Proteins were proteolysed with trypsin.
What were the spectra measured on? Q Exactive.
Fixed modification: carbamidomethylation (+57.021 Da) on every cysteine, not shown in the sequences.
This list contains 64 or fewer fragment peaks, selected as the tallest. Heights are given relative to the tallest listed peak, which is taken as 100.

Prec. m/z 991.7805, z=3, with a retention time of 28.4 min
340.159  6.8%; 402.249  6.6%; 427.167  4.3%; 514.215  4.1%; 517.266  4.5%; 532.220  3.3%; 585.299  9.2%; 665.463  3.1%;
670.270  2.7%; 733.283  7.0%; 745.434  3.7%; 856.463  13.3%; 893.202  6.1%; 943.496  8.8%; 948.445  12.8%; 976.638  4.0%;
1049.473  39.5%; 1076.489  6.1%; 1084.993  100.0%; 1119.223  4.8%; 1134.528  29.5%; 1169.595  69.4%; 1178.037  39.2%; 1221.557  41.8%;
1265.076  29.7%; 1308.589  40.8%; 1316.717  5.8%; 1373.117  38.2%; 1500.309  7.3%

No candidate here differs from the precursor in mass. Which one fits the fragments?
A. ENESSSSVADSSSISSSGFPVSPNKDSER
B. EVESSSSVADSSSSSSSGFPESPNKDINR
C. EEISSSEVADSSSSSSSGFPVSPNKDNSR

(B)

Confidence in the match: very high
Labelled peaks:
402.249  y3 +INR
517.266  y4 +D
856.463  y7 +PNK
943.496  y8 +S
1169.595  y10 +PE
585.299  y10^2
948.445  y18^2
1049.473  y20^2 +DS
1084.993  y21^2 +A
1134.528  y22^2 +V
1178.037  y23^2 +S
1221.557  y24^2 +S
1265.076  y25^2 +S
1308.589  y26^2 +S
1373.117  y27^2 +E
532.220  b5
1076.489  y21-NH3^2
514.215  b5-H2O